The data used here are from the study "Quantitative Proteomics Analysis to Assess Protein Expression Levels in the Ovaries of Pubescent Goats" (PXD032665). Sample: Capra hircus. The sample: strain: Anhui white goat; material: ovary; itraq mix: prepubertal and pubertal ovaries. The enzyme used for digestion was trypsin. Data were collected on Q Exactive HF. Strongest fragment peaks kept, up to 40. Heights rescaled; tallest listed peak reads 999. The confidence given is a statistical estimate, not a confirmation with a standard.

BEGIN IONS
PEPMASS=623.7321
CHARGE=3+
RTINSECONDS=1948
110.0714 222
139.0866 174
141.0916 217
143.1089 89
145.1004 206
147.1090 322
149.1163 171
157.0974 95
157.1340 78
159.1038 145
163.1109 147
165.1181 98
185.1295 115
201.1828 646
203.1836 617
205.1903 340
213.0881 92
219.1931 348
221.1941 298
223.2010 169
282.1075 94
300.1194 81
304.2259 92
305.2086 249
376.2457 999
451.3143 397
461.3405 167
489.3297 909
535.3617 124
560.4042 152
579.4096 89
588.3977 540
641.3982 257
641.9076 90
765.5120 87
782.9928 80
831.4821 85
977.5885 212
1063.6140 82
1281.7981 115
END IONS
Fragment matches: 376.2457 -> b1, 489.3297 -> b2, 588.3977 -> b3, 451.3143 -> y1, 641.3982 -> y6^2, 305.2086 -> cleaved tag, 560.4042 -> a3, 535.3617 -> y4^2, 1281.7981 -> y6, 282.1075 -> PDS-H2O internal, 831.4821 -> PDSVK[iTRAQ8plex] internal, 300.1194 -> PDS internal
Interpretation: [iTRAQ8plex]-ALVPDSVK[iTRAQ8plex]K[iTRAQ8plex] (99%)
Chemical formula: C64[13C]21H149N20[15N]3O22 | Theoretical neutral mass: 1868.1863 Da | Matched intensity: 42% | Protein: Transcription and mRNA export factor ENY2 (ENY2, A0A452EVK3) | Residues: 77-85 | Taxon: Capra hircus | Order not fixed by the main ion series: P4-D5, S6-K8